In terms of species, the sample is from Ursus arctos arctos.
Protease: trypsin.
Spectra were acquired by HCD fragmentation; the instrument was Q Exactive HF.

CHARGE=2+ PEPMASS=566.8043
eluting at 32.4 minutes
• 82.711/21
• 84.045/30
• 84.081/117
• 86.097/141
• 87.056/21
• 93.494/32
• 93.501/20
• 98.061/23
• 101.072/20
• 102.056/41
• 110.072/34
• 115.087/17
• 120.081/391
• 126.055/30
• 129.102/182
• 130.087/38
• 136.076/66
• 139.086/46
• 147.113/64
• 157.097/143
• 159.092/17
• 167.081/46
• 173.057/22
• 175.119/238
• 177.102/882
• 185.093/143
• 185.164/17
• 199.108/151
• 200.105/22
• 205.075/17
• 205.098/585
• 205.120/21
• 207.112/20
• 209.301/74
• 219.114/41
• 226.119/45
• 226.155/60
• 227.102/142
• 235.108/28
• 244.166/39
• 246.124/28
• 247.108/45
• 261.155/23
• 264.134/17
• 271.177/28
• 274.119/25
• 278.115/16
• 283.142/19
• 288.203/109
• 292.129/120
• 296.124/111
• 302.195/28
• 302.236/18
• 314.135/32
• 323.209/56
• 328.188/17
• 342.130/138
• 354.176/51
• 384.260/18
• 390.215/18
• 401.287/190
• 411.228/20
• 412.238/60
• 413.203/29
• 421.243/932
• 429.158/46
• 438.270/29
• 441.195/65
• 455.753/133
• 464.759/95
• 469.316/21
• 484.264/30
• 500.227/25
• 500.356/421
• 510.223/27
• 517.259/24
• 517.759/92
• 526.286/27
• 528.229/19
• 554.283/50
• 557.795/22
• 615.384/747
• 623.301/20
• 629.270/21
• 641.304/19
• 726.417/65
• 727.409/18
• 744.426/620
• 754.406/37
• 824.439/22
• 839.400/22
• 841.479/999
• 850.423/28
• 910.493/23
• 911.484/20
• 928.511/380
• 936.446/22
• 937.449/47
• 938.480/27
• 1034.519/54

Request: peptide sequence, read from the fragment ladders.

The precursor at m/z 566.8043 with charge 2+ has a neutral mass of 1131.594 Da.

y series, read from the C-terminus, starting from water plus a proton (19.018):
y1 175.119: +156.101 = R
y2 288.203: +113.084 = L/I
y3 401.287: +113.084 = L/I
y4 500.356: +99.069 = V
y5 615.384: +115.028 = D
y6 744.426: +129.042 = E
y7 841.479: +97.053 = P
y8 928.511: +87.032 = S
Remainder from the last y ion to MH+: 204.09 = tentatively F + G, order unknown

b series from the N-terminal end, starting value H+ (1.007):
b2 205.098: +204.091 = tentatively F + G, order unknown
b3 292.129: +87.031 = S

Together the steps give [204.091 Da]SPEDVLLR, with each open stretch written as its mass. Each L may be isoleucine.

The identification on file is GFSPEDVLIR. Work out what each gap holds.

- GF: calculated 204.090, observed 204.091
Calculated mass 1131.592 Da; observed 1131.594 Da.

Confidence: 0.99
Peak annotations: {"175.119": "y(1)", "288.203": "y(2)", "401.287": "y(3)", "500.356": "y(4)", "615.384": "y(5)", "744.426": "y(6)", "841.479": "y(7)", "421.243": "y(7)++", "928.511": "y(8)", "464.759": "y(8)++", "205.098": "b(2)", "292.129": "b(3)", "271.177": "y(2)-NH3", "384.260": "y(3)-NH3", "726.417": "y(6)-H2O", "412.238": "y(7)-H2O++", "910.493": "y(8)-H2O", "911.484": "y(8)-NH3", "455.753": "y(8)-H2O++", "274.119": "b(3)-H2O", "177.102": "a(2)", "264.134": "a(3)", "557.795": "precursor-H2O++", "157.097": "internal SP-CO", "167.081": "internal SP-H2O", "185.093": "internal SP", "199.108": "internal PE-CO", "207.112": "internal FS-CO", "227.102": "internal PE", "235.108": "internal FS", "296.124": "internal SPE-H2O", "314.135": "internal SPE", "328.188": "internal DVL", "342.130": "internal PED", "554.283": "internal PEDVL", "84.045": "immonium E-H2O", "86.097": "immonium L/I", "102.056": "immonium E", "120.081": "immonium F"}